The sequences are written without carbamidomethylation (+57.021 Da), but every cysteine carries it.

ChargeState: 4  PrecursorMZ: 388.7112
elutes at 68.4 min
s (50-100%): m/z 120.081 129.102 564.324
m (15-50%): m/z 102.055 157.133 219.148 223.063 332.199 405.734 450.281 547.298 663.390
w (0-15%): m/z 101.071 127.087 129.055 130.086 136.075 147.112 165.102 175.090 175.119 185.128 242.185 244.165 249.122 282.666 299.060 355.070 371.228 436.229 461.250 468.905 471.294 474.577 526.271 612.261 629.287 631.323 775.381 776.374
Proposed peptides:
* LKENQEFVNFRK | very strong, 99%
PTMs: none
Calculated mass: 1550.8205 Da
Precursor error: -3.1 ppm
Bonds covered: 7 of 11
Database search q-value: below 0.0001
Organism: Mus musculus
Precursor neutral mass: 1550.816 Da
Order not fixed by the main ion series: L1-K2, N4-E6, F10-R11
Annotation: 101.071 is imm(Q); 102.055 is imm(E); 120.081 is imm(F); 129.102 is y1-H2O; 130.086 is y1-NH3; 147.112 is y1; 242.185 is b2; 282.666 is y4²⁺; 332.199 is y5²⁺; 371.228 is b3; 405.734 is y6²⁺; 450.281 is y3; 461.250 is y7-H2O²⁺; 547.298 is y4-NH3; 564.324 is y4; 663.390 is y5

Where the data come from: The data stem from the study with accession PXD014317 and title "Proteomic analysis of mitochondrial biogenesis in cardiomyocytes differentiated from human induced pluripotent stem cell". Species in the dataset: Homo sapiens and Mus musculus. Conditions of this sample: material: heart; time: adult (90 days); extract: mitochondria-enriched protein extract. Proteolysis: trypsin. Instrument used: Q Exactive.